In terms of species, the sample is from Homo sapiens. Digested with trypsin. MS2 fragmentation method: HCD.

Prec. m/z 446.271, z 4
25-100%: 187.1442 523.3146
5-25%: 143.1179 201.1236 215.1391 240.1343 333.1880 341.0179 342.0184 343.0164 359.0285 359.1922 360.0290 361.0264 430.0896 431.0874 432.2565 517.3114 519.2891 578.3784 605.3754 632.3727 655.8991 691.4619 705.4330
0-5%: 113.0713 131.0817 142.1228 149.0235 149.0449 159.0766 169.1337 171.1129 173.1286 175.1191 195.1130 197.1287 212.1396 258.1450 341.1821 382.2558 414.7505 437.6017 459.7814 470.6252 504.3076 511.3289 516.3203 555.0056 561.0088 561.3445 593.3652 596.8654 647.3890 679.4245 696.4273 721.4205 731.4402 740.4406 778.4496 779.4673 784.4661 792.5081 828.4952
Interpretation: TLGTVTPRKPVLSVSAR
Chance of being right: 99%
Formula: C78H140N24O23 | Calculated monoisotopic mass: 1781.0523 Da | Backbone bonds with an ion: 13 of 16 | Neutral mass: 1781.055 Da | Order taken from the database: P7-K9, S15-A16
Annotation: int(GT-CO) = 131.0817 | int(LG-CO) = 143.1179 | int(GT) = 159.0766 | int(LG) = 171.1129 | int(TV-CO) = 173.1286 | y1 = 175.1191 | a2 = 187.1442 | b2-H2O = 197.1287 | int(TV) = 201.1236 | b2 = 215.1391 | int(GTV-H2O) = 240.1343 | int(GTV) = 258.1450 | y3 = 333.1880 | int(GTVT) = 359.1922 | int(PRK) = 382.2558 | y8(2+) = 414.7505 | y4 = 432.2565 | y12(3+) = 437.6017 | y13(3+) = 470.6252 | y14(3+) = 504.3076 | b10-H2O(2+) = 517.3114 | y5 = 519.2891 | y15(3+) = 523.3146 | y16(3+) = 561.0088 | y16(3+)+i = 561.3445 | int(PRKPV) = 578.3784 | y11-NH3(2+) = 596.8654 | y11(2+) = 605.3754 | y6 = 632.3727 | y12-NH3(2+) = 647.3890 | y12(2+) = 655.8991 | int(PRKPVL) = 691.4619 | y13-H2O(2+) = 696.4273 | y13(2+) = 705.4330 | y7 = 731.4402 | y15(2+) = 784.4661 | y8 = 828.4952